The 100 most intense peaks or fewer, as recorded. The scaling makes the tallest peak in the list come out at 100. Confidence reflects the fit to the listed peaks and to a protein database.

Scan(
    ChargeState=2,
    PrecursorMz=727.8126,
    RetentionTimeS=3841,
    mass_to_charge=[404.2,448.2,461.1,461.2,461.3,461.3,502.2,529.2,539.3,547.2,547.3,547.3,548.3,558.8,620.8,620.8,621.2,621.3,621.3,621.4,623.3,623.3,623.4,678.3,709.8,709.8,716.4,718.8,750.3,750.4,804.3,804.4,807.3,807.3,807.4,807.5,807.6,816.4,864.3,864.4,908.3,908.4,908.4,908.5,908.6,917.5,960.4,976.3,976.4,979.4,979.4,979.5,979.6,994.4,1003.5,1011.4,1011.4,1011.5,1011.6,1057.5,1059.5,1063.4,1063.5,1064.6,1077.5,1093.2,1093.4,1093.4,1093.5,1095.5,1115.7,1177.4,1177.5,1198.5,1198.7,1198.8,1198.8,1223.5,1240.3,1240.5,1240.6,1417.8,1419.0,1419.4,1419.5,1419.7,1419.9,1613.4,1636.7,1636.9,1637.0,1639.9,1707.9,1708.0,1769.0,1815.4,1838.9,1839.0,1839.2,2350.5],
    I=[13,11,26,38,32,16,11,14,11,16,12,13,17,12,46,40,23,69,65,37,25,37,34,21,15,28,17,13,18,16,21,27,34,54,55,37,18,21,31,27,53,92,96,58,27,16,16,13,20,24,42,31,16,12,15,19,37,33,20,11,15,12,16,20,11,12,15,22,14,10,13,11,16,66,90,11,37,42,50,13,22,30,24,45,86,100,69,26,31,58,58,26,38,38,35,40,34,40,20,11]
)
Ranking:
#1 VDFNATWC(+57.02)GPC(+57.02)K - 90%
PTMs: carbamidomethylation on C8 and carbamidomethylation on C11 | Monoisotopic mass: 1453.6119 Da | Precursor error: -0.8 ppm | Intensity explained: 18% | Backbone bonds with an ion: 9 of 11 | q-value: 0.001 | From protein: Thioredoxin (trxA, A0AAE2EII2) | Termini: one end was not made by the enzyme | Order not shown by the fragments: P10-K12
Labelled peaks: y3 = 404.2, y4 = 461.2, y5 = 621.3, y6 = 807.4, y7 = 908.4, y8 = 979.4, y9 = 1093.4, y10 = 1240.3, y10²⁺ = 620.8, y11²⁺ = 678.3, b5 = 547.2, b8 = 994.4, b5-H2O = 529.2, b7-H2O = 816.4, b8-H2O = 976.4, a4 = 448.2, p-H2O²⁺ = 718.8

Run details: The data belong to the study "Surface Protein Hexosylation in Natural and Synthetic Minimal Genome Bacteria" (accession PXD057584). The study covers Mycoplasmoides genitalium G37 and Mycoplasma mycoides subsp. capri str. GM12. Stationary-phase cells grown in SP4 with maltose, PBS-washed, osmotically lysed, membranes pelleted at 36,000 x g; Rapigest, reduction/alkylation, trypsin/Lys-C digest, C18 cleanup; nanoLC C18 on Orbitrap Velos Pro, top-18 CID DDA. Recorded for this sample: strain: JCVI-Syn3A; material: membrane-enriched cell fraction; genotype: synthetic minimal genome; medium: SP4 medium with 3 mg/mL maltose; time: stationary phase; extract: trypsin/Lys-C digest, C18 cleanup. Digestion protease: trypsin. Instrument = LTQ Orbitrap Velos Pro. Low-resolution MS/MS; allow 0.5 m/z on fragment masses.